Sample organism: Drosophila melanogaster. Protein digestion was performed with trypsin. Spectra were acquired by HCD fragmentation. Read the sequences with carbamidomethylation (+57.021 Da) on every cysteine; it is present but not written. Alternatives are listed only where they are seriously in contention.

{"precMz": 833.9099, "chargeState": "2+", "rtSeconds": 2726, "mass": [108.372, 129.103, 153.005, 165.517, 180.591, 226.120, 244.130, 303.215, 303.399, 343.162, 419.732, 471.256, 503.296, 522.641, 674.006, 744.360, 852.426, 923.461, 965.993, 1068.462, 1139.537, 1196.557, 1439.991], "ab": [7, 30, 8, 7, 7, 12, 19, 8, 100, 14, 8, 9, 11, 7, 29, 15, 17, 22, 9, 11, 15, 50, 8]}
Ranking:
1) AGVDKGTDAGYEAERK | 0.90
Formula: C69H111N21O27; Precursor error: +5.6 ppm; Matched intensity: 45%; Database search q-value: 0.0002; Taxon: Drosophila melanogaster; Residues the ladder does not order: A1-D4, T7-D8, G10-E12, A13-E14, R15-K16
Peak assignments: 303.215 [y(2)]; 503.296 [y(4)]; 852.426 [y(7)]; 923.461 [y(8)]; 1139.537 [y(10)]; 1196.557 [y(11)]; 343.162 [b(4)]; 471.256 [b(5)]; 744.360 [b(8)]; 129.103 [y(1)-H2O]